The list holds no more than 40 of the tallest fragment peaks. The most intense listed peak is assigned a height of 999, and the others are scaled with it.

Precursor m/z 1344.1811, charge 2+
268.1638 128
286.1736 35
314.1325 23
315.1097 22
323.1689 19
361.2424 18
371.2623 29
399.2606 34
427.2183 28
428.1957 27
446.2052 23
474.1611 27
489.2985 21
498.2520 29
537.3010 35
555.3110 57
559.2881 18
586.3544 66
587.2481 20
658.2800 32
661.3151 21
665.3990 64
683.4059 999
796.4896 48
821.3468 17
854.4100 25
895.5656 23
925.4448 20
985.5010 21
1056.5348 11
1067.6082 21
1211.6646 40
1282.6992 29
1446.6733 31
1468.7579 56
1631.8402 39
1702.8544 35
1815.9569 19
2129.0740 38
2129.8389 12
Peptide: ATLIC(cam)PSELAYGEAGSGDVIPPGATLK
Match probability: 99%
Next best: none found
Chemical formula: C118H191N29O40S | Monoisotopic mass: 2686.3524 Da | Mass error: -1.8 ppm | Explained intensity: 88% | Backbone bonds with an ion: 16 of 26
Explained peaks: 361.2424 y3; 489.2985 y5; 586.3544 y6; 683.4059 y7; 796.4896 y8; 895.5656 y9; 1067.6082 y11; 1211.6646 y13; 1282.6992 y14; 1468.7579 y16; 1631.8402 y17; 1702.8544 y18; 1815.9569 y19; 2129.0740 y22; 286.1736 b3; 399.2606 b4; 559.2881 b5; 985.5010 b9; 1056.5348 b10; 665.3990 y7-18; 268.1638 b3-18; 854.4100 b8-18; 371.2623 a4; 314.1325 PSE internal; 323.1689 PPGA internal; 427.2183 PSEL internal; 474.1611 C(cam)PSE internal; 498.2520 PSELA internal; 537.3010 PPGATL internal; 661.3151 PSELAY internal

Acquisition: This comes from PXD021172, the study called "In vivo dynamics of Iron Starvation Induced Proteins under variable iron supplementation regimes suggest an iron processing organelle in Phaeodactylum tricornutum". The sample comes from Phaeodactylum tricornutum. Conditions of this sample: material: cells. Proteolytic enzyme: trypsin. Run on Q Exactive Plus.